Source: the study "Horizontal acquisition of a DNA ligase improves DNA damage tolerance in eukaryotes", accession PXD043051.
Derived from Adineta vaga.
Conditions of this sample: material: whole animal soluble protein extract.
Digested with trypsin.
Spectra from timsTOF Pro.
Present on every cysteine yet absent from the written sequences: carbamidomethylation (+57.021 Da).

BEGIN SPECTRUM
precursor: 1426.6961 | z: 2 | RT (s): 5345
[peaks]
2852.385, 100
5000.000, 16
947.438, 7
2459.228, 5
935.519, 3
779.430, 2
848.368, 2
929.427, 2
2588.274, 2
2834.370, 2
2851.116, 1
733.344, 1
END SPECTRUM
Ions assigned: y6 at 779.430 | y8 +GV at 935.519 | y22 at 2459.228 | y23 +E at 2588.274 | b6 at 733.344 | b7 +D at 848.368 | b8 +V at 947.438 | b8-H2O at 929.427 | p at 2852.385
Call: YTEPIEDVPCGNICGLVGVDQYLIK
Chance of being right: 90%
Modifications: only the fixed ones
Molecular formula: C126H198N30O41S2
Theoretical neutral mass: 2851.3772 Da
Mass error: +0.2 ppm
Cleavages seen: 7 of 24
Neutral mass: 2851.378 Da
Order taken from the database: Y1-T2, P4-E6, P9-V17, G18-V19, D20-K25